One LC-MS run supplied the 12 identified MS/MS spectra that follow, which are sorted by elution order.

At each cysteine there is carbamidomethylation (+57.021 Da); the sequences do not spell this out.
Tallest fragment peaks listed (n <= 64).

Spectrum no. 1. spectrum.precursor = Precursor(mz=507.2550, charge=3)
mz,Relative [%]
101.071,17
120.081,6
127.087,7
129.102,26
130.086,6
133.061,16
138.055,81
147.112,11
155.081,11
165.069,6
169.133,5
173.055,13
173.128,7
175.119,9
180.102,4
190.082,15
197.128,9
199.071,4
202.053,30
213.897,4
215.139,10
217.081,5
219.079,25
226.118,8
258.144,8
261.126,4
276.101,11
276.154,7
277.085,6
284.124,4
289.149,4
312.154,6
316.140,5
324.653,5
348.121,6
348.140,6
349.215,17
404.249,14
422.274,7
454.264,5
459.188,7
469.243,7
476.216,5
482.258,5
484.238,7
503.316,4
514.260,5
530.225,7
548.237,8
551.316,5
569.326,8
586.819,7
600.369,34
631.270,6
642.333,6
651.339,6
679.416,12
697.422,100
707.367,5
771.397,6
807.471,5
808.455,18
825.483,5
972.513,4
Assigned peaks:
147.112: y1
276.154: y2
404.249: y3
503.316: y4
600.369: y5
697.422: y6
349.215: y6++
825.483: y7
972.513: y8
586.819: y10++
651.339: y11++
219.079: b2
348.121: b3
548.237: b5
129.102: y1-H2O
130.086: y1-NH3
258.144: y2-H2O
679.416: y6-H2O
807.471: y7-H2O
808.455: y7-NH3
642.333: y11-H2O++
155.081: b2-CH4SO
284.124: b3-CH4SO
484.238: b5-CH4SO
530.225: b5-H2O
631.270: b6-CH4SO
169.133: internal PV-CO
197.128: internal PV
199.071: internal ES-H2O
217.081: internal ES
226.118: internal QP
261.126: internal LM(+15.99)
276.101: internal M(+15.99)Q
277.085: internal M(+15.99)E
422.274: internal PPVK
454.264: internal PVKE
476.216: internal SLM(+15.99)Q
551.316: internal PPVKE
101.071: immonium Q
Peptide matches:
1. AM(+15.99)ESLM(+15.99)QPPVKEK [99%]
Intensity explained: 62%
Source protein: Transferrin-like domain-containing protein (M1RYK5)
Measured neutral mass: 1518.743 Da

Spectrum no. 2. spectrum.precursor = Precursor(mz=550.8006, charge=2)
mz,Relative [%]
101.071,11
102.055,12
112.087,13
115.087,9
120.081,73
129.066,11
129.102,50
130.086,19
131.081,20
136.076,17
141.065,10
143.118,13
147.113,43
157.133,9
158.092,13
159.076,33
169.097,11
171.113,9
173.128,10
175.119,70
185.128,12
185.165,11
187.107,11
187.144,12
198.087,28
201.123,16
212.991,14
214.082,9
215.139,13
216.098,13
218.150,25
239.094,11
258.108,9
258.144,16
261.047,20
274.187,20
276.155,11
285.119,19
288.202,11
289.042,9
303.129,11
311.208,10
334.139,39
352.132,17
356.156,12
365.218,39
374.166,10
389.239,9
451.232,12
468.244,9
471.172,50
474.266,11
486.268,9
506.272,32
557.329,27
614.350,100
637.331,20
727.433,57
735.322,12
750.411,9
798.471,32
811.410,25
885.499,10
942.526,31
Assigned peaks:
147.113: y1
276.155: y2
389.239: y3
557.329: y5
614.350: y6
727.433: y7
798.471: y8
885.499: y9
942.526: y10
159.076: b2
216.098: b3
303.129: b4
374.166: b5
129.102: y1-H2O
130.086: y1-NH3
258.144: y2-H2O
506.272: y11-H2O++
141.065: b2-H2O
198.087: b3-H2O
285.119: b4-H2O
356.156: b5-H2O
131.081: a2
143.118: internal LG-CO
157.133: internal AL-CO
169.097: internal PA
171.113: internal LG
185.128: internal AL
102.055: immonium E
Peptide matches:
1. ASGSALGPALEK [99%]
Intensity explained: 49%
Source protein: Agrin (AGRN, A0A2B4SE78)
Measured neutral mass: 1099.587 Da

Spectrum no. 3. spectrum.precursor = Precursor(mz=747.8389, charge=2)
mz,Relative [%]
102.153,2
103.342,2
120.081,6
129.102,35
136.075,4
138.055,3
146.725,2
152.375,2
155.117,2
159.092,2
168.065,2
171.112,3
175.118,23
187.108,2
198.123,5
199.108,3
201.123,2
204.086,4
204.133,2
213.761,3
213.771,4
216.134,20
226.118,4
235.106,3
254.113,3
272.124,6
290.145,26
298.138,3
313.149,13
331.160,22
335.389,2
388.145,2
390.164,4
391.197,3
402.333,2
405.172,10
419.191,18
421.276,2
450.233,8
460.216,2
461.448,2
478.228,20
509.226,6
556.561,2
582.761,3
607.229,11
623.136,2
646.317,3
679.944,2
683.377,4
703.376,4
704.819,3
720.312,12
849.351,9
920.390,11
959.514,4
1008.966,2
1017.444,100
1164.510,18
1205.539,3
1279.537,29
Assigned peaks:
175.118: y1
290.145: y2
405.172: y3
607.229: y5
720.312: y6
849.351: y7
920.390: y8
1017.444: y9
509.226: y9++
1164.510: y10
582.761: y10++
1279.537: y11
216.134: b2
331.160: b3
478.228: b4
646.317: b6
388.145: y3-NH3
198.123: b2-H2O
199.108: b2-NH3
313.149: b3-H2O
460.216: b4-H2O
450.233: a4
201.123: internal IS
298.138: internal PAE
391.197: internal KDF
120.081: immonium F
Peptide matches:
1. SKDFPAEISDDDR [99%]
Intensity explained: 72%
Source protein: Uncharacterized protein (AWC38_SpisGene4534, A0A2B4SQ90)
Measured neutral mass: 1493.663 Da

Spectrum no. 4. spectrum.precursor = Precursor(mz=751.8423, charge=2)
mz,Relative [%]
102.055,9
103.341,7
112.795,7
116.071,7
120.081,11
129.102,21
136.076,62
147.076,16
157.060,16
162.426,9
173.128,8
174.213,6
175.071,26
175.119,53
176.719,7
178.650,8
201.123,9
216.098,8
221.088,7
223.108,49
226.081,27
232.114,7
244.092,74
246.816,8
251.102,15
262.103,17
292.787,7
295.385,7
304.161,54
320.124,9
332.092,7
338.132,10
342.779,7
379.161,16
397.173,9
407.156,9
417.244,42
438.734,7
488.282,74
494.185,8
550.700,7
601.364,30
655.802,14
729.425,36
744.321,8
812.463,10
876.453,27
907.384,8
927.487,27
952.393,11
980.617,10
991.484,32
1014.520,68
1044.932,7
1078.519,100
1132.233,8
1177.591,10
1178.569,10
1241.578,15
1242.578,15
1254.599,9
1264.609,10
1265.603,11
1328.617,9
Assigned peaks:
175.119: y1
304.161: y2
417.244: y3
488.282: y4
601.364: y5
729.425: y6
876.453: y7
438.734: y7++
991.484: y8
1078.519: y9
1241.578: y10
1328.617: y11
175.071: b2
262.103: b3
812.463: y7-CH4SO
927.487: y8-CH4SO
1014.520: y9-CH4SO
1177.591: y10-CH4SO
1264.609: y11-CH4SO
655.802: y11-H2O++
157.060: b2-H2O
244.092: b3-H2O
407.156: b4-H2O
494.185: b5-H2O
147.076: a2
223.108: internal SY-CO
251.102: internal SY
320.124: internal SSY-H2O
338.132: internal SSY
102.055: immonium E
136.076: immonium Y
1242.578: y10 isotope
1265.603: y11-CH4SO isotope
Peptide matches:
1. SSSYSDM(+15.99)QIAIER [99%]
Intensity explained: 77%
Measured neutral mass: 1501.670 Da

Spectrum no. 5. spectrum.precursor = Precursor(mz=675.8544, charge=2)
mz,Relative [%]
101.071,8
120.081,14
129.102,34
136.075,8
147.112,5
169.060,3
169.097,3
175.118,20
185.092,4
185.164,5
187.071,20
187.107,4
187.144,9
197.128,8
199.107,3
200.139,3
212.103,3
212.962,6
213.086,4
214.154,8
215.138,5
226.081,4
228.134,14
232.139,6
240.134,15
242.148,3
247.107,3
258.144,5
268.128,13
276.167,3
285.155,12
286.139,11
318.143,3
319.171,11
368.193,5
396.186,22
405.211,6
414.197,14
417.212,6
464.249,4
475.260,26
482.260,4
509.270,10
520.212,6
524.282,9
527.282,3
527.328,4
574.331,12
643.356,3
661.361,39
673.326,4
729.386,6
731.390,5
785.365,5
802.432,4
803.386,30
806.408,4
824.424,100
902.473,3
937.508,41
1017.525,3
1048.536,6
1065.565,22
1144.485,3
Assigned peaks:
175.118: y1
319.171: y3
475.260: y5
574.331: y6
661.361: y7
824.424: y8
937.508: y9
1065.565: y10
187.071: b2
286.139: b3
414.197: b4
527.282: b5
643.356: y7-H2O
806.408: y8-H2O
1048.536: y10-NH3
524.282: y10-H2O++
169.060: b2-H2O
268.128: b3-H2O
396.186: b4-H2O
509.270: b5-H2O
258.144: a3
169.097: internal SV-H2O
187.107: internal SV
200.139: internal VQ-CO
214.154: internal QI-CO
228.134: internal VQ
242.148: internal QI
285.155: internal GVQ
405.211: internal QIY
101.071: immonium Q
136.075: immonium Y
Peptide matches:
1. EGVQIYSVGVGSR [99%]
Intensity explained: 67%
Source protein: Collagen alpha-4(VI) chain (Col6a4, A0A2B4RH85)
Measured neutral mass: 1349.694 Da

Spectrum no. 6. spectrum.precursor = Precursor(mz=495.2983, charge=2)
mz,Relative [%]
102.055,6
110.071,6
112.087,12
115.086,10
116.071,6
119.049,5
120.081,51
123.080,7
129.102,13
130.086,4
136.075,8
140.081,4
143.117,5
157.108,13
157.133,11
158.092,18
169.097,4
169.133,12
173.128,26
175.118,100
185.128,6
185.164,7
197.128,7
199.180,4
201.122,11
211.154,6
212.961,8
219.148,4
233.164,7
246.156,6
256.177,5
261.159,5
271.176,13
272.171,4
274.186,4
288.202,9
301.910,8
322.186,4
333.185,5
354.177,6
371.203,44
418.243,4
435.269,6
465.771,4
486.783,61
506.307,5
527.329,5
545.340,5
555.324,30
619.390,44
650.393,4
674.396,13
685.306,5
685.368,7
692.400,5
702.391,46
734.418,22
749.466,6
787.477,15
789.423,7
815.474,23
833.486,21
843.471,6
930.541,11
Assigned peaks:
175.118: y1
288.202: y2
435.269: y3
506.307: y4
619.390: y5
734.418: y6
833.486: y7
256.177: b2
371.203: b3
555.324: b5
702.391: b6
815.474: b7
157.108: y1-H2O
158.092: y1-NH3
271.176: y2-NH3
418.243: y3-NH3
354.177: b3-NH3
685.368: b6-NH3
527.329: a5
674.396: a6
787.477: a7
486.783: precursor-NH3++
157.133: internal LA-CO
185.128: internal LA
233.164: internal FL-CO
261.159: internal FL
112.087: immonium R-NH3
120.081: immonium F
Peptide matches:
1. RVDLAFLR [99%]
Intensity explained: 71%
Source protein: Collagen alpha-4(VI) chain (Col6a4, A0A2B4RH85)
Measured neutral mass: 988.582 Da

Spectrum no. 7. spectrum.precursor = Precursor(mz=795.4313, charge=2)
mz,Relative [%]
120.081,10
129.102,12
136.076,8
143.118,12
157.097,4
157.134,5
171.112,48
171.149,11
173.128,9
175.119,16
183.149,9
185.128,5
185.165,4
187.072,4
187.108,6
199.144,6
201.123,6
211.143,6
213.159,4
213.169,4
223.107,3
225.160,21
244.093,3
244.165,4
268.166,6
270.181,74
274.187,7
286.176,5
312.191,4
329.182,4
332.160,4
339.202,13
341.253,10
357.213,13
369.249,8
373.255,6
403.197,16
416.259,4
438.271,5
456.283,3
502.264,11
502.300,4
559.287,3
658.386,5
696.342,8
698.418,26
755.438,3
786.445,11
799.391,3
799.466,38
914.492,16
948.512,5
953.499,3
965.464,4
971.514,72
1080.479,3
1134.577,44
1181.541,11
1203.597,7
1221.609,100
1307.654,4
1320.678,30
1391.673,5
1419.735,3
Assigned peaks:
175.119: y1
274.187: y2
373.255: y3
502.300: y4
698.418: y6
799.466: y7
914.492: y8
971.514: y9
1134.577: y10
1221.609: y11
1320.678: y12
1419.735: y13
171.112: b2
270.181: b3
369.249: b4
456.283: b5
953.499: y9-H2O
1203.597: y11-H2O
438.271: b5-H2O
143.118: a2
341.253: a4
171.149: internal VV-CO
187.108: internal VS
199.144: internal VV
268.166: internal VVS-H2O
286.176: internal VVS
357.213: internal AVVS
136.076: immonium Y
Peptide matches:
1. VAVVSYGDTPVEVVR [99%]
Intensity explained: 71%
Source protein: Collagen alpha-3(VI) chain (COL6A3, A0A2B4RUX8)
Measured neutral mass: 1588.848 Da

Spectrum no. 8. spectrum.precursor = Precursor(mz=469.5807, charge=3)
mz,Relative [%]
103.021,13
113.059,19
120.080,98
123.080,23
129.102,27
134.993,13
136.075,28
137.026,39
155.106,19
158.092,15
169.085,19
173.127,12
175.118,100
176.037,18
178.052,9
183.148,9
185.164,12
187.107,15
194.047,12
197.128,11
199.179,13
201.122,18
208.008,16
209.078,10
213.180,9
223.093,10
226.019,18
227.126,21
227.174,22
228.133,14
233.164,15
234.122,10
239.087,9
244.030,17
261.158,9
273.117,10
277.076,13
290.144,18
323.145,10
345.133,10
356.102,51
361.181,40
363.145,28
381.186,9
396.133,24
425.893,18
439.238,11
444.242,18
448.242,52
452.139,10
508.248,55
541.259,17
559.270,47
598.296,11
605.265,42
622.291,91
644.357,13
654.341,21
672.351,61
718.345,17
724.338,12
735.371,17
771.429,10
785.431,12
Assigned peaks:
175.118: y1
290.144: y2
361.181: y3
508.248: y4
622.291: y5
735.371: y6
444.242: b4
559.270: b5
672.351: b6
785.431: b7
158.092: y1-NH3
273.117: y2-NH3
605.265: y5-NH3
718.345: y6-NH3
541.259: b5-H2O
654.341: b6-H2O
644.357: a6
173.127: internal TV-CO
199.179: internal IL-CO
201.122: internal TV
227.174: internal IL
228.133: internal LN
120.080: immonium F
Peptide matches:
1. KTVDDILNFADR [99%]
Intensity explained: 52%
Source protein: DNA double-strand break repair Rad50 ATPase (rad50, A0A2B4RUN1)
Measured neutral mass: 1405.720 Da

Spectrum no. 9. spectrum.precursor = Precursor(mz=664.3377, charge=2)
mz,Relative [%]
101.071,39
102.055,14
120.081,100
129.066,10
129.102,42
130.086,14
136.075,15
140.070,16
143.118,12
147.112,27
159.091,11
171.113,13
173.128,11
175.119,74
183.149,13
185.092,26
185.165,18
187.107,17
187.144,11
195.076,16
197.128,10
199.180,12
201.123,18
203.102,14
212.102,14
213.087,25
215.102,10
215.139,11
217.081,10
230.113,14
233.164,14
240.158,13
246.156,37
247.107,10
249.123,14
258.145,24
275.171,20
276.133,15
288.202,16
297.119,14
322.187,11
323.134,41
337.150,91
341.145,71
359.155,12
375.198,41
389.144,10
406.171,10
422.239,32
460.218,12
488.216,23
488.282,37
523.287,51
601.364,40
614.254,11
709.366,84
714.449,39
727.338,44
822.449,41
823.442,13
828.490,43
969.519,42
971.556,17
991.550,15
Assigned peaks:
147.112: y1
275.171: y2
422.239: y3
523.287: y4
709.366: y5
822.449: y6
969.519: y7
359.155: b3
129.102: y1-H2O
130.086: y1-NH3
258.145: y2-NH3
213.087: b2-H2O
341.145: b3-H2O
488.216: b4-H2O
102.055: a1
203.102: a2
101.071: immonium Q
120.081: immonium F
159.091: immonium W
Peptide matches:
1. ETQFIWTFQK [99%]
Intensity explained: 42%
Source protein: UPF0577 protein KIAA1324-like (AWC38_SpisGene5271, A0A2B4SJ47)
Measured neutral mass: 1326.661 Da

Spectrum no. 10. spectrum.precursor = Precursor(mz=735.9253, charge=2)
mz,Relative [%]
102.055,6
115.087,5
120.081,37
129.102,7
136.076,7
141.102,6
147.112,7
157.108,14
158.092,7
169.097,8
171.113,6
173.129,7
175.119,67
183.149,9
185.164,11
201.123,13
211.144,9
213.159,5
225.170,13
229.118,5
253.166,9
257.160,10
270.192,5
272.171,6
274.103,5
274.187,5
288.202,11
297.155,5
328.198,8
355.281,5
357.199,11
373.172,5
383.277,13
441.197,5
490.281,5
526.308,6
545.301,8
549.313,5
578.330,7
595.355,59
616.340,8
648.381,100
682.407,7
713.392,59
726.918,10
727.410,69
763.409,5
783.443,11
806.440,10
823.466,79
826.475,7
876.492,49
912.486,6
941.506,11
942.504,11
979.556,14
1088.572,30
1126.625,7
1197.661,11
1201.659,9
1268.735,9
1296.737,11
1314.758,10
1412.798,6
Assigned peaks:
175.119: y1
274.187: y2
549.313: y5
648.381: y6
763.409: y7
876.492: y8
1088.572: y10
1201.659: y11
270.192: b2
383.277: b3
595.355: b5
823.466: b7
979.556: b9
490.281: b9++
1126.625: b10
1197.661: b11
1296.737: b12
157.108: y1-H2O
158.092: y1-NH3
257.160: y2-NH3
328.198: y3-NH3
253.166: b2-NH3
578.330: b5-NH3
806.440: b7-NH3
355.281: a3
1268.735: a12
726.918: precursor-H2O++
727.410: precursor-NH3++
171.113: internal AV
183.149: internal IP-CO
201.123: internal DI-CO
211.144: internal IP
229.118: internal DI
441.197: internal PDID
120.081: immonium F
Peptide matches:
1. RIIPDIDVGFAVR [99%]
Intensity explained: 72%
Source protein: Hemicentin-1 (HMCN1, A0A2B4SKM3)
Measured neutral mass: 1469.836 Da

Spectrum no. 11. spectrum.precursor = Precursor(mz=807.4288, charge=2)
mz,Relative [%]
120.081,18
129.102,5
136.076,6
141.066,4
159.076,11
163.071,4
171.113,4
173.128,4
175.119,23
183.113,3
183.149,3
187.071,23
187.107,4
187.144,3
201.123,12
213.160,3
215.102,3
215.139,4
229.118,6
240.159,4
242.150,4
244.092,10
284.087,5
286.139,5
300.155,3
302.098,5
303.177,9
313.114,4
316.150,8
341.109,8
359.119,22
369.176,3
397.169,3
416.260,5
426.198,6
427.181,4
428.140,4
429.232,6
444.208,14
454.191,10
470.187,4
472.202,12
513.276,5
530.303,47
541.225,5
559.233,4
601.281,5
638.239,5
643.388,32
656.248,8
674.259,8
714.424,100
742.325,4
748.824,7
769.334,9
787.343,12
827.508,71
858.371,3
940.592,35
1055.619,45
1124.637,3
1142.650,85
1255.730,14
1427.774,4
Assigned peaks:
175.119: y1
303.177: y2
416.260: y3
530.303: y4
643.388: y5
714.424: y6
827.508: y7
940.592: y8
1055.619: y9
1142.650: y10
1255.730: y11
1427.774: y13
187.071: b2
244.092: b3
359.119: b4
472.202: b5
559.233: b6
674.259: b7
787.343: b8
513.276: y4-NH3
1124.637: y10-H2O
341.109: b4-H2O
454.191: b5-H2O
541.225: b6-H2O
656.248: b7-H2O
769.334: b8-H2O
159.076: a2
444.208: a5
173.128: internal LS-CO
183.113: internal LS-H2O
201.123: internal LS
229.118: internal DL
242.150: internal IQ
284.087: internal EGD-H2O
286.139: internal GDL
302.098: internal EGD
316.150: internal DLS
429.232: internal LSDL
Peptide matches:
1. GEGDLSDLIAINIQR [99%]
Intensity explained: 85%
Source protein: Peroxidasin-like (PXDN, A0A2B4RST0)
Measured neutral mass: 1612.843 Da

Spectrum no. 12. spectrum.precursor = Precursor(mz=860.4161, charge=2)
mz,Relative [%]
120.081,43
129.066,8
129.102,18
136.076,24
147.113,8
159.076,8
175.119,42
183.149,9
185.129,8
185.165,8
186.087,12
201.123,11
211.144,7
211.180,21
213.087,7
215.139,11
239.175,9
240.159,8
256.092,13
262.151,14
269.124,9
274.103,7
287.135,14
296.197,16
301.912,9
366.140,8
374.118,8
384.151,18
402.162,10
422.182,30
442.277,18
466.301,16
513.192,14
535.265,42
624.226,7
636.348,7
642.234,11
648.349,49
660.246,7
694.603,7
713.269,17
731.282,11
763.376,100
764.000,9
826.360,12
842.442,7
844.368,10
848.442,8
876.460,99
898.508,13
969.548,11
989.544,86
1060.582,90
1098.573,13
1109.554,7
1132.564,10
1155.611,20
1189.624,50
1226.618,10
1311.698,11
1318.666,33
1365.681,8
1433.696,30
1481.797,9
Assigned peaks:
175.119: y1
262.151: y2
422.182: y3
535.265: y4
648.349: y5
763.376: y6
876.460: y7
989.544: y8
1060.582: y9
1189.624: y10
1318.666: y11
1433.696: y12
129.066: b2
186.087: b3
287.135: b4
402.162: b5
660.246: b7
731.282: b8
844.368: b9
269.124: b4-H2O
384.151: b5-H2O
513.192: b6-H2O
642.234: b7-H2O
713.269: b8-H2O
826.360: b9-H2O
159.076: internal GT
185.129: internal AL
256.092: internal GTD-H2O
274.103: internal GTD
374.118: internal DEE
Peptide matches:
1. GAGTDEEALIDILCSR [99%]
Intensity explained: 68%
Source protein: Annexin (ANXA7, A0A2B4SSD9)
Measured neutral mass: 1718.818 Da

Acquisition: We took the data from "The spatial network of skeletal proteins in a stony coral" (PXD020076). The sample material stems from Stylophora pistillata. The study maps spatial protein–protein interactions among the organic matrix proteins embedded in the skeleton of the stony coral Stylophora pistillata. Cleaned, powdered skeleton was chemically cross-linked with BS3, then decalcified in EDTA, giving EDTA-soluble and EDTA-insoluble protein fractions. Cross-linked peptides were identified by tandem mass spectrometry to build interaction networks. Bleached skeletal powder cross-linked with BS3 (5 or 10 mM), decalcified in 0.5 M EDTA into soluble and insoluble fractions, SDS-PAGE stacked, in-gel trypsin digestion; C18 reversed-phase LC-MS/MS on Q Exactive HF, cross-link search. The proteins had been digested by trypsin. Instrument | Q Exactive HF.